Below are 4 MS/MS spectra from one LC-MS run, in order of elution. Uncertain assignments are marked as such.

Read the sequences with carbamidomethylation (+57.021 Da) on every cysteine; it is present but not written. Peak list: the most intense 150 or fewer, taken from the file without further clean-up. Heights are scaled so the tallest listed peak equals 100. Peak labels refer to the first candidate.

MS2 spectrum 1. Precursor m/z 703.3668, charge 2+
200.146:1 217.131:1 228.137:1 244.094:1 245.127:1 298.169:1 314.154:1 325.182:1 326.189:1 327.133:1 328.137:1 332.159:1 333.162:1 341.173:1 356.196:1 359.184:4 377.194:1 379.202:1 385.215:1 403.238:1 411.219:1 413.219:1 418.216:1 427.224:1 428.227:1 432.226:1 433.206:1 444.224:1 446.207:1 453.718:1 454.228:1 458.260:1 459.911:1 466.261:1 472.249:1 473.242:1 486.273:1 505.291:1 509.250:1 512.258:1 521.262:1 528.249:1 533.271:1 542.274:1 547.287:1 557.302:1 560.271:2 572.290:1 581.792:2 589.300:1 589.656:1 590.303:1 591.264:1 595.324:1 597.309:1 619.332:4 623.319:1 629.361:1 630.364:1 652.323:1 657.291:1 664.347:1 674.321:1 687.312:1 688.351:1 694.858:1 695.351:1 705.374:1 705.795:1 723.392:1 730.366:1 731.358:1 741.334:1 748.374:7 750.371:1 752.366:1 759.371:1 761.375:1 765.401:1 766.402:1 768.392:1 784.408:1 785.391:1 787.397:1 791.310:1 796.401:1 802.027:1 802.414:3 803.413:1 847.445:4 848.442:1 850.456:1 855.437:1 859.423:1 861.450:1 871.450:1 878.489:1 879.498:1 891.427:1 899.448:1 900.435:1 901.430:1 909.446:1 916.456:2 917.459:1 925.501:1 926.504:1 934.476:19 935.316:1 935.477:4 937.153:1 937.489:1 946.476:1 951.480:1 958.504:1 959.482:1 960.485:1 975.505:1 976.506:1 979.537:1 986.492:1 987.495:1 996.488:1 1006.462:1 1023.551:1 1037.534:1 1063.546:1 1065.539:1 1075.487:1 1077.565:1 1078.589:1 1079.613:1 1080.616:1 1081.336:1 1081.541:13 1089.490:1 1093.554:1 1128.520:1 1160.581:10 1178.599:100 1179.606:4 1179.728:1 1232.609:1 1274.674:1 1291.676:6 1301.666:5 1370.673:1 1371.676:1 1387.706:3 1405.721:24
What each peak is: 377.194 [y2 +W[Oxidation]R], 505.291 [y3 +K], 619.332 [y4 +N], 748.374 [y5 +E], 847.445 [y6 +V], 934.476 [y7 +S], 1081.541 [y8 +F], 1178.599 [y9 +P], 1291.676 [y10 +L], 228.137 [b2 +NL], 787.397 [b7], 359.184 [y2-H2O], 730.366 [y5-H2O], 1160.581 [y9-H2O], 694.858 [parent-NH3^2], 1405.721 [parent], 244.094 [int(EN)], 245.127 [int(PF)], 332.159 [int(PFS)], 560.271 [int(PFSVE)], 333.162 [int(PFS) M+1], 848.442 [y6 M+1], 935.477 [y7 M+1], 1179.606 [y9 M+1]
Leading candidate: NLPFSVENKW[Oxidation]R
Assignment confidence: more likely than not
Alternative assignments: none close

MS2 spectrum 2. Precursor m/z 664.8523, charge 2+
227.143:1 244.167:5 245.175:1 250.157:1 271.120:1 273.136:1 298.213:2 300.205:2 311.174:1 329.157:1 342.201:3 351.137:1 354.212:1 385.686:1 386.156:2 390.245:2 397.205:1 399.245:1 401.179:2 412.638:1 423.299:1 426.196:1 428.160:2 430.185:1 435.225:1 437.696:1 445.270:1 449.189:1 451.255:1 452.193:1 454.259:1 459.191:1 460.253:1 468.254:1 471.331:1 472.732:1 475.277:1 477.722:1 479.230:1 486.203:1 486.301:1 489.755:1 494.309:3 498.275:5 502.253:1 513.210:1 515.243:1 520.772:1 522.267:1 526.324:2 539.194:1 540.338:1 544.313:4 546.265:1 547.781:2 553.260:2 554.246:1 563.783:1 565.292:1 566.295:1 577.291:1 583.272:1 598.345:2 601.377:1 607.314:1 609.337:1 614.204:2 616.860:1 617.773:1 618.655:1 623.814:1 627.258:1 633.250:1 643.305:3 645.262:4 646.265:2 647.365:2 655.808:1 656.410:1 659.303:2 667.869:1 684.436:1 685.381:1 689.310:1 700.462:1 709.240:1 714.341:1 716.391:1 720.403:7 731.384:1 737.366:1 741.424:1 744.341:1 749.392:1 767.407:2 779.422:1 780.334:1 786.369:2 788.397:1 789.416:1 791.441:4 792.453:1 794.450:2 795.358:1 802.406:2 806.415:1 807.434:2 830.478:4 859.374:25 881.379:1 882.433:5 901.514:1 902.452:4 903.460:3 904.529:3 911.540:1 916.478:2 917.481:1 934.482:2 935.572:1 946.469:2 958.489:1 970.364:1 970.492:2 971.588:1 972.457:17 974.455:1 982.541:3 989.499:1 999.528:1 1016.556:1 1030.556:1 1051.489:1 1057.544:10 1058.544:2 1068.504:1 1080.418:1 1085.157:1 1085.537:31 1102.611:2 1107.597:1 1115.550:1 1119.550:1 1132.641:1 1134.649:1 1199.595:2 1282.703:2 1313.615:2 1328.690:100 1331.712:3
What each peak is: 244.167 [y2 +PK], 684.436 [y6], 329.157 [b3 +GRD], 645.262 [b5 +W[Oxidation]N], 744.341 [b6 +V], 859.374 [b7 +D], 430.185 [b7^2], 972.457 [b8 +L], 1085.537 [b9 +I], 227.143 [y2-NH3], 982.541 [y8-H2O], 627.258 [b5-H2O], 477.722 [b8-H2O^2], 1068.504 [b9-NH3], 1057.544 [a9], 1328.690 [parent], 342.201 [int(DLI)], 646.265 [b5 M+1], 1058.544 [a9 M+1]
Leading candidate: GRDW[Oxidation]NVDLIPK
Assignment confidence: less likely
Alternative assignments: none close

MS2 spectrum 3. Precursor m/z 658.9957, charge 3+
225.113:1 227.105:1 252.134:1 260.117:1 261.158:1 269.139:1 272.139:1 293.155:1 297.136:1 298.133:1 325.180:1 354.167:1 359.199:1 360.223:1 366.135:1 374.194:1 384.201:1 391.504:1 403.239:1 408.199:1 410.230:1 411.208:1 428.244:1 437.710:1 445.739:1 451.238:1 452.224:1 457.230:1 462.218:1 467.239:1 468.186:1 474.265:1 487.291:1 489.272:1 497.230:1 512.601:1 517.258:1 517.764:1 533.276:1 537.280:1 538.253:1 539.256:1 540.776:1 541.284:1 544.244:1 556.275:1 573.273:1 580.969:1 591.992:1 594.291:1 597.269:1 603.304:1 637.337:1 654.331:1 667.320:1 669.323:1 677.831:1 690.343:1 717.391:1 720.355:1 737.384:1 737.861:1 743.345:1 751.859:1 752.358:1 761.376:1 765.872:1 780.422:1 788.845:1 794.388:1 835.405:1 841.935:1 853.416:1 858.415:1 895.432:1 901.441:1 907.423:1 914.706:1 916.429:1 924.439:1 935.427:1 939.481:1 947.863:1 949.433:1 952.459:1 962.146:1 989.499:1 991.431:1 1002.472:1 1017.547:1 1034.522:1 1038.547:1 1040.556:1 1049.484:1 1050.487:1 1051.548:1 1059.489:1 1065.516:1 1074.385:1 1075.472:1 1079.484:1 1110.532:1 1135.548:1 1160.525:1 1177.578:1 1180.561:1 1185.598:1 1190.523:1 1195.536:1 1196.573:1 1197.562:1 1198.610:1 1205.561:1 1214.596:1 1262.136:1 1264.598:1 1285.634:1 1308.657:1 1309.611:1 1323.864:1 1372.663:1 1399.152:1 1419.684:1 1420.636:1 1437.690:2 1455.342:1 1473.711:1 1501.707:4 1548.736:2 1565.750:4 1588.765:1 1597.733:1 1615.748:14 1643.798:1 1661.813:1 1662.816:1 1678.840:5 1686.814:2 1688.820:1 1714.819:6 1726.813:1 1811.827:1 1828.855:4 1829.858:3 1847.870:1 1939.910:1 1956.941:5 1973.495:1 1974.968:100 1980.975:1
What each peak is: nothing assigned
Leading candidate: unidentified

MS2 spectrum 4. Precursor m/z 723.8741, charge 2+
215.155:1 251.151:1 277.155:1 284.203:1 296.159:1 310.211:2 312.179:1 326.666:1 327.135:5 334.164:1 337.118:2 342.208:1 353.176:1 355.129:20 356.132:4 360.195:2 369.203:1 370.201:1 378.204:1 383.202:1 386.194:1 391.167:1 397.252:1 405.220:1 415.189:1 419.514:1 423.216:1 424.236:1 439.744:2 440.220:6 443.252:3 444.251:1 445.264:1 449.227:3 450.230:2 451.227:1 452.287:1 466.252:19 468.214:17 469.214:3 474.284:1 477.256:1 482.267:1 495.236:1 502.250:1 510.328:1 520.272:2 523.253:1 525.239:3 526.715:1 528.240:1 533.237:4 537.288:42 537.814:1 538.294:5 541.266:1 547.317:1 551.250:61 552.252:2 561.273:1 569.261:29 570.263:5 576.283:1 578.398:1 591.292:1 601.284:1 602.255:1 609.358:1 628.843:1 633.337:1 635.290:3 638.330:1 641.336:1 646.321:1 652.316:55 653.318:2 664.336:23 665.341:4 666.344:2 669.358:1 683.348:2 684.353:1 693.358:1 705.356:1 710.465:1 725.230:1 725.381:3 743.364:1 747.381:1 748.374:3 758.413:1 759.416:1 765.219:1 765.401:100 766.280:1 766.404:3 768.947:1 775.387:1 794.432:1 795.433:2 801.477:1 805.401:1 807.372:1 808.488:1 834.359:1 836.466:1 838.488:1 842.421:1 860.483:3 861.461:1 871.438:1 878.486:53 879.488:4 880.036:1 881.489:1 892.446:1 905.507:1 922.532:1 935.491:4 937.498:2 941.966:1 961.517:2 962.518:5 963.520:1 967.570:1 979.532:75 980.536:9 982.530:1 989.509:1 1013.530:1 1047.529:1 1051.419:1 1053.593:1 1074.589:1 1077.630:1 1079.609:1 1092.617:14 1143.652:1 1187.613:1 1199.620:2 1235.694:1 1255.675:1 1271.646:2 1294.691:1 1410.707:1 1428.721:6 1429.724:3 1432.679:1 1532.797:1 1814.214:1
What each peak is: 312.179 [y2 +HR], 369.203 [y3 +G], 466.252 [y4 +P], 537.288 [y5 +A], 652.316 [y6 +D], 326.666 [y6^2], 765.401 [y7 +I], 383.202 [y7^2], 878.486 [y8 +I], 439.744 [y8^2], 979.532 [y9 +T], 1092.617 [y10 +I], 1255.675 [y11 +Y], 355.129 [b2 +[Formyl]-YY], 468.214 [b3 +I], 569.261 [b4 +T], 795.433 [b6 +II], 449.227 [y4-NH3], 635.290 [y6-NH3], 748.374 [y7-NH3], 861.461 [y8-NH3], 961.517 [y9-H2O], 337.118 [b2-H2O], 551.250 [b4-H2O], 664.336 [b5-H2O], 892.446 [b7-H2O], 327.135 [a2], 440.220 [a3], 541.266 [a4], 277.155 [int(YI)], 360.195 [int(YIT-H2O)], 378.204 [int(YIT)], 443.252 [int(TIID)], 356.132 [b2 M+1], 444.251 [int(TIID) M+1], 469.214 [b3 M+1], 538.294 [y5 M+1], 552.252 [b4-H2O M+1], 570.263 [b4 M+1], 653.318 [y6 M+1], 665.341 [b5-H2O M+1], 666.344 [b5-H2O M+2], 766.404 [y7 M+1], 879.488 [y8 M+1], 980.536 [y9 M+1]
Leading candidate: [Formyl]-YYITIIDAPGHR
Assignment confidence: highly likely
Alternative assignments: none close
Precursor mass error: +2.3 ppm | Bonds covered: 10 of 11 | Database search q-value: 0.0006 | Species: Mus musculus

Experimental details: Taxon: Mus musculus. Digestion protease: trypsin. The peptides were measured on timsTOF Pro.